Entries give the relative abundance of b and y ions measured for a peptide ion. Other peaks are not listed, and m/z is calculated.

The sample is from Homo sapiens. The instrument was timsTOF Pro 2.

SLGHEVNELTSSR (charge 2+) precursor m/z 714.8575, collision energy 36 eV
[
peak_mz 349.18, rel_int 58, label y3;
peak_mz 450.23, rel_int 61, label y4;
peak_mz 524.25, rel_int 57, label b5;
peak_mz 563.31, rel_int 100, label y5;
peak_mz 692.36, rel_int 40, label y6;
peak_mz 737.36, rel_int 93, label b7;
peak_mz 806.40, rel_int 39, label y7;
peak_mz 866.40, rel_int 55, label b8;
peak_mz 905.47, rel_int 57, label y8;
peak_mz 979.48, rel_int 32, label b9;
peak_mz 1034.51, rel_int 26, label y9;
peak_mz 1080.53, rel_int 54, label b10;
peak_mz 1167.56, rel_int 57, label b11;
peak_mz 1171.57, rel_int 45, label y10
]

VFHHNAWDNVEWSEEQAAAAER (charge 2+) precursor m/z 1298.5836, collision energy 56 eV
[
peak_mz 384.20, rel_int 89, label b3;
peak_mz 517.27, rel_int 57, label y5;
peak_mz 521.26, rel_int 76, label b4;
peak_mz 588.31, rel_int 89, label y6;
peak_mz 635.30, rel_int 82, label b5;
peak_mz 1007.45, rel_int 100, label b8
]

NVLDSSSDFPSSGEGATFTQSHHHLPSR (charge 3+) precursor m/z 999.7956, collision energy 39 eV
[
peak_mz 327.20, rel_int 57, label b3;
peak_mz 442.23, rel_int 57, label b4;
peak_mz 529.26, rel_int 64, label b5;
peak_mz 724.36, rel_int 100, label y12 2+;
peak_mz 746.41, rel_int 54, label y6;
peak_mz 788.39, rel_int 72, label y14 2+;
peak_mz 818.35, rel_int 28, label b8;
peak_mz 881.42, rel_int 48, label y16 2+;
peak_mz 965.42, rel_int 30, label b9;
peak_mz 1016.98, rel_int 93, label y19 2+;
peak_mz 1090.52, rel_int 56, label y20 2+;
peak_mz 1148.03, rel_int 49, label y21 2+;
peak_mz 1336.09, rel_int 64, label y25 2+;
peak_mz 1392.63, rel_int 69, label y26 2+
]

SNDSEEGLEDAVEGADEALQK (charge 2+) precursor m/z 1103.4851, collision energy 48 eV
[
peak_mz 388.26, rel_int 38, label y3;
peak_mz 404.14, rel_int 74, label b4;
peak_mz 533.18, rel_int 15, label b5;
peak_mz 662.23, rel_int 38, label b6;
peak_mz 703.36, rel_int 52, label y6;
peak_mz 719.25, rel_int 48, label b7;
peak_mz 774.40, rel_int 43, label y7;
peak_mz 831.42, rel_int 66, label y8;
peak_mz 832.33, rel_int 47, label b8;
peak_mz 960.46, rel_int 96, label y9;
peak_mz 961.37, rel_int 100, label b9;
peak_mz 1059.53, rel_int 31, label y10;
peak_mz 1130.57, rel_int 33, label y11;
peak_mz 1245.60, rel_int 46, label y12;
peak_mz 1246.51, rel_int 48, label b12;
peak_mz 1374.64, rel_int 21, label y13;
peak_mz 1375.55, rel_int 15, label b13;
peak_mz 1487.72, rel_int 38, label y14;
peak_mz 1544.74, rel_int 16, label y15
]

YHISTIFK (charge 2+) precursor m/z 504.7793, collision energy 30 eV
[
peak_mz 294.18, rel_int 42, label y2;
peak_mz 301.13, rel_int 41, label b2;
peak_mz 407.27, rel_int 8, label y3;
peak_mz 414.21, rel_int 43, label b3;
peak_mz 508.31, rel_int 20, label y4;
peak_mz 595.34, rel_int 31, label y5;
peak_mz 602.29, rel_int 20, label b5;
peak_mz 708.43, rel_int 100, label y6;
peak_mz 715.38, rel_int 18, label b6;
peak_mz 845.49, rel_int 21, label y7
]